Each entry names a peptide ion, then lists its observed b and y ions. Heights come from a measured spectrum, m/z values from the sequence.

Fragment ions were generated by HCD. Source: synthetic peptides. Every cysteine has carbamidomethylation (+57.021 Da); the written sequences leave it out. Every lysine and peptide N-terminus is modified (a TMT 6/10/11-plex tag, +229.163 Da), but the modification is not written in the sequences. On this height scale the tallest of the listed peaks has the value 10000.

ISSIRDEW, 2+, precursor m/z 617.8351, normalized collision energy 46
205.097   1700 (y_1)
343.254   3501 (b_1)
393.755   800 (b_5++)
430.286   4099 (b_2)
451.269   900 (b_6++)
517.318   10000 (b_3)
605.268   700 (y_4)
630.402   2300 (b_4)
718.352   500 (y_5)
805.384   400 (y_6)

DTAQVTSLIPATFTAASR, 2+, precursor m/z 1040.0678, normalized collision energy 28
175.119   800 (y_1)
262.151   400 (y_2)
333.188   300 (y_3)
345.197   2500 (b_1)
404.225   400 (y_4)
446.245   1899 (b_2)
505.273   500 (y_5)
517.282   2500 (b_3)
645.341   4600 (b_4)
652.341   400 (y_6)
744.409   5098 (b_5)
753.389   400 (y_7)
824.426   300 (y_8)
845.457   1899 (b_6)
921.479   10000 (y_9)
932.489   1600 (b_7)
1034.563   2600 (y_10)
1045.573   3301 (b_8)
1147.647   1000 (y_11)
1158.657   7002 (b_9)
1234.679   1700 (y_12)
1326.747   100 (b_11)
1335.727   3701 (y_13)
1427.794   200 (b_12)
1434.795   1300 (y_14)
1562.854   500 (y_15)
1633.891   400 (y_16)
1734.938   400 (y_17)

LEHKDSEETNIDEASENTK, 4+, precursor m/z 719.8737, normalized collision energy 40
239.165   100 (y_2++)
305.182   400 (b_3++)
322.876   200 (b_4+++)
343.254   1200 (b_1)
361.218   1000 (b_5+++)
376.276   6602 (y_1)
390.229   500 (b_6+++)
433.243   1300 (b_7+++)
472.297   1899 (b_2)
476.257   2300 (b_8+++)
477.323   4900 (y_2)
483.810   1700 (b_4++)
504.264   2700 (y_7++)
509.940   1100 (b_9+++)
541.324   6099 (b_5++)
547.954   1400 (b_10+++)
584.840   1000 (b_6++)
585.649   600 (b_11+++)
591.366   6802 (y_3)
609.356   700 (b_3)
618.319   800 (y_9++)
623.991   600 (b_12+++)
649.361   3601 (b_7++)
713.883   4399 (b_8++)
720.409   3401 (y_4)
764.406   2800 (b_9++)
807.441   4900 (y_5)
821.428   10000 (b_10++)
877.970   1000 (b_11++)
878.478   2400 (y_6)
935.483   3799 (b_12++)
1000.005   800 (b_13++)
1007.521   500 (y_7)
1035.523   200 (b_14++)
1081.641   300 (b_5)
1122.548   500 (y_8)

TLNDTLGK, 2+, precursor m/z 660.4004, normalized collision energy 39
331.218   10000 (b_1)
376.276   7100 (y_1)
433.297   6802 (y_2)
444.302   3301 (b_2)
546.381   2500 (y_3)
558.345   1899 (b_3)
647.429   6699 (y_4)
673.372   7598 (b_4)
762.456   1400 (y_5)
774.419   2000 (b_5)
876.499   2000 (y_6)
887.504   1300 (b_6)
944.525   1100 (b_7)
989.583   1801 (y_7)

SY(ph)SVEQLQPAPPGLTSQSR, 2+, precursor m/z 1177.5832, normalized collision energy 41
175.119   3301 (y_1)
262.151   1400 (y_2)
317.202   4900 (b_1)
390.210   1100 (y_3)
477.242   1700 (y_4)
507.272   500 (y_10++)
560.232   2400 (b_2)
578.289   1500 (y_5)
647.264   5601 (b_3)
691.373   700 (y_6)
746.332   4700 (b_4)
748.395   1300 (y_7)
845.448   2900 (y_8)
875.375   8701 (b_5)
942.500   9702 (y_9)
1003.434   8101 (b_6)
1013.537   1600 (y_10)
1110.590   10000 (y_11)
1116.518   2500 (b_7)
1238.649   1899 (y_12)
1244.576   1899 (b_8)
1351.733   1300 (y_13)
1479.791   900 (y_14)
1608.834   900 (y_15)
1707.902   300 (y_16)

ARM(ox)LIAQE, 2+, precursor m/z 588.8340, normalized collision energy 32
148.060   1310 (y_1)
276.119   2380 (y_2)
301.207   952 (b_1)
347.156   2142 (y_3)
359.218   1071 (b_4++)
415.760   2856 (b_5++)
451.278   2856 (b_6++)
457.308   476 (b_2)
515.307   10000 (b_7++)
573.324   476 (y_5)
830.512   1071 (b_5)
901.549   1666 (b_6)

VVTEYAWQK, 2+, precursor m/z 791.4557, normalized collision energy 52
329.239   10000 (b_1)
376.276   1600 (y_1)
428.307   3601 (b_2)
504.334   500 (y_2)
529.355   1700 (b_3)
658.397   1700 (b_4)
690.414   100 (y_3)
821.461   300 (b_5)

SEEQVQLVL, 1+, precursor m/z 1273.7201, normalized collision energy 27
317.202   200 (b_1)
446.245   600 (b_2)
575.287   1200 (b_3)
703.346   2600 (b_4)
802.414   5200 (b_5)
930.473   6001 (b_6)
1043.557   7700 (b_7)
1142.625   10000 (b_8)

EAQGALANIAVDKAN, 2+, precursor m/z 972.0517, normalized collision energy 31
359.213   4773 (b_1)
430.250   3408 (b_2)
558.308   5000 (b_3)
561.356   9092 (y_3)
615.330   2500 (b_4)
676.383   2954 (y_4)
686.367   5454 (b_5)
775.451   2273 (y_5)
799.451   5454 (b_6)
846.488   4092 (y_6)
870.488   10000 (b_7)
906.025   8862 (b_14++)
959.572   1364 (y_7)
984.531   3181 (b_8)
1073.615   1818 (y_8)
1097.615   2500 (b_9)
1144.652   2046 (y_9)
1168.652   1136 (b_10)
1257.736   1364 (y_10)
1267.721   909 (b_11)
1328.774   227 (y_11)
1382.748   2046 (b_12)
1513.854   454 (y_13)
1584.891   682 (y_14)

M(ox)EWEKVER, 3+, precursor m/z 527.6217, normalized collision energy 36
175.119   10000 (y_1)
304.162   500 (y_2)
377.206   400 (b_1)
380.748   2800 (y_4++)
403.230   400 (y_3)
445.269   400 (y_5++)
538.309   3701 (y_6++)
589.818   1700 (b_5++)
602.830   3601 (y_7++)
639.352   1000 (b_6++)
692.328   300 (b_3)
703.873   1600 (b_7++)
760.488   300 (y_4)
821.370   200 (b_4)
889.530   300 (y_5)

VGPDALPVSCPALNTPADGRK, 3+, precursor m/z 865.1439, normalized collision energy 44
295.203   1000 (y_3++)
329.239   2700 (b_1)
376.276   2600 (y_1)
386.260   1700 (b_2)
436.761   200 (y_6++)
483.313   100 (b_3)
532.377   100 (y_2)
589.398   3401 (y_3)
598.340   10000 (b_4)
669.377   6802 (b_5)
684.893   200 (y_11++)
704.425   200 (y_4)
775.462   100 (y_5)
782.461   5098 (b_6)
872.515   1000 (y_6)
879.514   300 (b_7)
973.563   300 (y_7)
978.582   300 (b_8)
1065.614   100 (b_9)
1087.606   400 (y_8)
1200.690   200 (y_9)
1271.727   100 (y_10)
1368.780   400 (y_11)

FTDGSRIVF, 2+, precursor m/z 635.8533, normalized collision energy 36
166.086   1111 (y_1)
265.155   741 (y_2)
377.239   1852 (b_1)
378.239   370 (y_3)
447.238   5557 (b_6++)
447.738   3333 (y_8++)
478.286   1111 (b_2)
503.780   1482 (b_7++)
553.314   1482 (b_8++)
593.313   7407 (b_3)
650.335   1852 (b_4)
678.393   10000 (y_6)
737.367   1482 (b_5)
793.420   741 (y_7)
894.468   2222 (y_8)

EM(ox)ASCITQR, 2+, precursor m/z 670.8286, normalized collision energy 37
175.119   10000 (y_1)
303.178   1700 (y_2)
359.213   7598 (b_1)
404.225   1200 (y_3)
506.248   1000 (b_2)
517.309   1100 (y_4)
577.285   1300 (b_3)
664.317   1500 (b_4)
677.340   2200 (y_5)
764.372   2900 (y_6)
824.348   3701 (b_5)
835.409   5801 (y_7)
937.432   1700 (b_6)
982.444   700 (y_8)
1038.480   900 (b_7)
1166.538   400 (b_8)

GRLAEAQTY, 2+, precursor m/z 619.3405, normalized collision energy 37
182.081   5098 (y_1)
283.129   3401 (y_2)
287.192   300 (b_1)
314.211   700 (b_4++)
378.732   6201 (b_5++)
411.187   200 (y_3)
414.250   2900 (b_6++)
443.293   800 (b_2)
478.280   10000 (b_7++)
528.804   2500 (b_8++)
556.377   300 (b_3)
627.414   500 (b_4)
756.457   3799 (b_5)
827.494   3401 (b_6)
955.552   3000 (b_7)
1056.600   200 (b_8)